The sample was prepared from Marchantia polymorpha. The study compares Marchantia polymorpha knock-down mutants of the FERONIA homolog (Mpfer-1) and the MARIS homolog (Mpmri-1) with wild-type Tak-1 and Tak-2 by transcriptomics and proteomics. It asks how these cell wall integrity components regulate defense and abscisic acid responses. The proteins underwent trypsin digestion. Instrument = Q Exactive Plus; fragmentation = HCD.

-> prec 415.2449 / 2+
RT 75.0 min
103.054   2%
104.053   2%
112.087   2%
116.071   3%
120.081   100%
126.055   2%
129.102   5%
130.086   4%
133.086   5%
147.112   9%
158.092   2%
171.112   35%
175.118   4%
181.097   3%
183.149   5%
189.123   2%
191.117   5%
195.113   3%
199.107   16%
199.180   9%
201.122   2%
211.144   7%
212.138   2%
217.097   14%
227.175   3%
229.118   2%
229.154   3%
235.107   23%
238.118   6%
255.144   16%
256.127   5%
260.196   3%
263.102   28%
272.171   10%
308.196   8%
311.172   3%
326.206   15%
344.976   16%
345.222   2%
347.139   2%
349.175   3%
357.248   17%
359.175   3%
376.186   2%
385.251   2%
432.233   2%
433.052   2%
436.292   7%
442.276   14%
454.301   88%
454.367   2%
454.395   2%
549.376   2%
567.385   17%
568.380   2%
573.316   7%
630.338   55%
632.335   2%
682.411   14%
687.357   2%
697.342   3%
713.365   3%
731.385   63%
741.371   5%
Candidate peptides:
1. FDIPPLK | 99%
Formula: C41H64N8O10; Calculated mass: 828.4745 Da; Precursor error: +0.9 ppm; Cleavages seen: 6 of 6; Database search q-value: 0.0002; From protein: BTB domain-containing protein (AXG93_4542s1420, A0A176W250); Residues: 188-194; Measured neutral mass: 828.475 Da
Peak annotations: 147.11: y1, 260.20: y2, 357.25: y3, 454.30: y4, 567.39: y5, 682.41: y6, 263.10: b2, 376.19: b3, 129.10: y1-H2O, 130.09: y1-NH3, 436.29: y4-H2O, 235.11: a2, 183.15: internal-IP-CO, 195.11: internal-PP, 201.12: internal-DI-CO, 211.14: internal-IP, 229.12: internal-DI, 308.20: internal-IPP, 120.08: immonium F